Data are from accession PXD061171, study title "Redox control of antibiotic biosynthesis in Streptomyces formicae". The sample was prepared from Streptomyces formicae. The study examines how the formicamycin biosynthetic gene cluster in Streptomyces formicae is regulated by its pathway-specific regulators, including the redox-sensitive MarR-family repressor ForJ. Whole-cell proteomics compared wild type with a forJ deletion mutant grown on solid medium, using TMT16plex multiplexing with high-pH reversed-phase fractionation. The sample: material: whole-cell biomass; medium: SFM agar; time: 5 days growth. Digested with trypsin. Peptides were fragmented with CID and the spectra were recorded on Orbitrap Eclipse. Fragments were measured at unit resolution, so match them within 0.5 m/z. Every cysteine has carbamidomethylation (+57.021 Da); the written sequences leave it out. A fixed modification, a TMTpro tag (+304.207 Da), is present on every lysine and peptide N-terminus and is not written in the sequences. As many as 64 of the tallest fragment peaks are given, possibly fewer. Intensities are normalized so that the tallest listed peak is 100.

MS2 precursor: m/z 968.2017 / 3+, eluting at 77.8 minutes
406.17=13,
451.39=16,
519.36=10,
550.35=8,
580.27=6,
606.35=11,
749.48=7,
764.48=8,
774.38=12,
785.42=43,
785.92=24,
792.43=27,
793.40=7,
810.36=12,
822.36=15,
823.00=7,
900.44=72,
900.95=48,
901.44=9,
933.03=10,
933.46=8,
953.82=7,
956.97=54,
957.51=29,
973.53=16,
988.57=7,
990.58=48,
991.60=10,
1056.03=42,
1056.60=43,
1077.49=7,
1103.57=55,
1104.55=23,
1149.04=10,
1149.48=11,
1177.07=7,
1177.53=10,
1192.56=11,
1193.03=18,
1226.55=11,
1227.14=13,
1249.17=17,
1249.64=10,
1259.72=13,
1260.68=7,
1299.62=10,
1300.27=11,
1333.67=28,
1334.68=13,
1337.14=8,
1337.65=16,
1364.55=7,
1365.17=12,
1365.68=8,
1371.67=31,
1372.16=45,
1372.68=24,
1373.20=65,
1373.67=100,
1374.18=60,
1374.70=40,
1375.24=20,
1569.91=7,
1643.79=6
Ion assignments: b_1 (406.17), y_1 (451.39), b_2 (519.36), y_2 (550.35), b_3 (606.35), y_4 (749.48), a_4 (764.48), b_4-H2O (774.38), y_12 2+ (785.42), b_4 (792.43), b_4 isotope (793.40), b_12 2+ (822.36), y_14 2+ (900.44), b_15 2+ (956.97), y_6-NH3 (973.53), b_6 (988.57), y_6 (990.58), y_6 isotope (991.60), y_17 2+ (1056.03), b_17 2+ (1077.49), b_7 (1103.57), b_7 isotope (1104.55), y_18 2+ (1149.48), b_19 2+ (1177.53), y_19 2+ (1193.03), b_20 2+ (1227.14), y_20 2+ (1249.17), y_9 (1259.72), y_9 isotope (1260.68), b_9 (1333.67), b_9 isotope (1334.68), y_12 (1569.91), b_12 (1643.79)
Peptide call: TISWPVDTEPGRPGDQLAQVK
Confidence in the match: 0.99
Alternative assignments: n/a
Monoisotopic mass: 2901.5846 Da
Error: -0.4 ppm
Explained intensity: 48%
Cleavages seen: 12 of 20
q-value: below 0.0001
Protein: Viral protein TPX (KY5_3329c, A0A291QA24)
Protein positions: 240-260
Measured neutral mass: 2901.583 Da